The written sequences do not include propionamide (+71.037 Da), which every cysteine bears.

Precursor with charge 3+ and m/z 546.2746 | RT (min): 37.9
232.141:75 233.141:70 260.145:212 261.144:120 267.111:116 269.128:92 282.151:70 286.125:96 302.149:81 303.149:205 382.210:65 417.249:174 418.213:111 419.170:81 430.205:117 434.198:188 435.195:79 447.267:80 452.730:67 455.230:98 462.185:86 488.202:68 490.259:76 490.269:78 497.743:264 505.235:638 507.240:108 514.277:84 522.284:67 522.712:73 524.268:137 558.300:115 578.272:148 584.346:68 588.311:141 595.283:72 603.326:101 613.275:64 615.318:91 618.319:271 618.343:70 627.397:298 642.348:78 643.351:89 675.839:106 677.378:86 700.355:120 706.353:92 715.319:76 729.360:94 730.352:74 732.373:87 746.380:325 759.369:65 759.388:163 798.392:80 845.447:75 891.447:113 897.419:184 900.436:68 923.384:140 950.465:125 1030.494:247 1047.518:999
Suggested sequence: CICKPGFQLASDGR (0.99)
Formula: C69H113N21O21S2 | Error: +9.7 ppm | Intensity explained: 46% | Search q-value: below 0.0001 | Taxon: Homo sapiens | Precursor neutral mass: 1635.802 Da | Residues the ladder does not order: C1-C3, G6-F7, S11-D12, G13-R14
Peak labels: y2 = 232.141 | a2 = 260.145 | internal PGF = 302.149 | internal CK = 303.149 | internal PGFQ = 430.205 | y4 = 434.198 | b3 = 462.185 | y5-NH3 = 488.202 | y5 = 505.235 | y10++ = 524.268 | y11++ = 588.311 | y6 = 618.319 | y7-NH3 = 729.360 | y7 = 746.380 | y9 = 950.465 | y10-NH3 = 1030.494 | y10 = 1047.518

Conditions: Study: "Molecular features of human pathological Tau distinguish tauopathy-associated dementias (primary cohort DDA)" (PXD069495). The analysed material came from Homo sapiens. Sample details: material: cerebral cortex; clinical group: chronic traumatic encephalopathy; extract: sarkosyl-insoluble fraction. enzyme=trypsin. Which instrument? timsTOF Pro.